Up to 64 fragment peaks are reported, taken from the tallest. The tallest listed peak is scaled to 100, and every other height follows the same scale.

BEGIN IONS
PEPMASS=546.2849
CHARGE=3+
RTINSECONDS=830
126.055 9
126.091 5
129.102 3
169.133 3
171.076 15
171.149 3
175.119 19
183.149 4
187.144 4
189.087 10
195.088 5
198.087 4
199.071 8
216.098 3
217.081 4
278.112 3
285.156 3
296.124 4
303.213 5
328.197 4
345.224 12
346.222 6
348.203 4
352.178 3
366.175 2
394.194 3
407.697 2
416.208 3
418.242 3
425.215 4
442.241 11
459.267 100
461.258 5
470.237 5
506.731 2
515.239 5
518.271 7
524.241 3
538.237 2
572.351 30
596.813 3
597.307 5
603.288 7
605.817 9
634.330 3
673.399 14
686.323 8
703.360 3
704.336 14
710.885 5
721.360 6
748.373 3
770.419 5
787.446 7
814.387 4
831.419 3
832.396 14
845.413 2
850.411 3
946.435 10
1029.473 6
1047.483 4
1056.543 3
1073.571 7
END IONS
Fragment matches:
m/z 126.091: immonium K(ac)-NH3
m/z 175.119: y1
m/z 189.087: a2
m/z 195.088: HG internal
m/z 198.087: NT-H2O internal
m/z 199.071: b2-H2O
m/z 216.098: NT internal
m/z 217.081: b2
m/z 285.156: NK(ac) internal
m/z 296.124: b3-H2O
m/z 328.197: y2-NH3
m/z 345.224: y2
m/z 348.203: PLH internal
m/z 442.241: y3-NH3
m/z 459.267: y3
m/z 524.241: b10-H2O++
m/z 572.351: y4
m/z 596.813: y10-H2O++
m/z 597.307: y10-NH3++
m/z 603.288: b6-H2O
m/z 605.817: y10++
m/z 634.330: PLHGTQ internal
m/z 673.399: y5
m/z 704.336: b7-H2O
m/z 710.885: y12++
m/z 770.419: y6-NH3
m/z 787.446: y6
m/z 832.396: b8-H2O
m/z 850.411: b8
m/z 946.435: b9-H2O
m/z 1047.483: b10-H2O
m/z 1056.543: y9-NH3
m/z 1073.571: y9
Proposed sequence: ESPLHGTQNTINK(ac)R
Match probability: 0.90
Close rivals: none
Chemical formula: C68H113N23O24; Mass error: -0.0 ppm; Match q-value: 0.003; Protein: Avidin (AVD, P02701); Position in protein: 70-83; Organism: Gallus gallus; Measured neutral mass: 1635.833 Da; Residues whose order the peaks leave open: E1-S2, P3-L4, G6-Q8

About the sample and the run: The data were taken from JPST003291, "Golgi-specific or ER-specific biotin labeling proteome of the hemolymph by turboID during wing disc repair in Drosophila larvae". The analysed material came from Drosophila melanogaster. Recorded for this sample: material: larval hemolymph; genotype: fat body Mgat2-V5-TurboID (Golgi-targeted); treatment: wing disc ablation. Digestion protease: trypsin. Recorded with HCD fragmentation (instrument: Q Exactive).